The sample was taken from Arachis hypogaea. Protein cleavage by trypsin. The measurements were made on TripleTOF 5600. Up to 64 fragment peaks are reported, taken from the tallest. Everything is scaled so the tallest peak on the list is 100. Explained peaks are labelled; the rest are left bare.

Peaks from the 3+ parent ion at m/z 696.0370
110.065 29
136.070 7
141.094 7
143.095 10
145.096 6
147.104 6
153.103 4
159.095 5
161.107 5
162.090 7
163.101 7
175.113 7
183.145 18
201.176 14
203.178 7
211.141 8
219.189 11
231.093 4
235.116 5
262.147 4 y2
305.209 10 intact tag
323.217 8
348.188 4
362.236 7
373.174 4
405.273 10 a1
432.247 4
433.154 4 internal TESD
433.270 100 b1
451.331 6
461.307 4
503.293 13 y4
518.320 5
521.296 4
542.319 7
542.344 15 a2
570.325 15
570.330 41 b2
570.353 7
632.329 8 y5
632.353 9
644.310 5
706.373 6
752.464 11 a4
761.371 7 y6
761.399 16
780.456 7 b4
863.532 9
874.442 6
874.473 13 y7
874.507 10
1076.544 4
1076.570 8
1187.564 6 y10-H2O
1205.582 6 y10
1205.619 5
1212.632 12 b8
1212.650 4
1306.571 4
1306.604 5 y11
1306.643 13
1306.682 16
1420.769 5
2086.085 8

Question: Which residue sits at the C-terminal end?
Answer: Arginine, written R.

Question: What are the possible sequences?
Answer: [iTRAQ8plex]-QHPLTESDIEELQSR - 99%

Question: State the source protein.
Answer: HTH La-type RNA-binding domain-containing protein (Ahy_B06g081673, A0A444YLL4), residues 224 to 238.

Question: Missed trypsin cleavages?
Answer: Zero missed sites.

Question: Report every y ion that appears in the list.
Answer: y2, y4, y5, y6, y7, y10 and y11.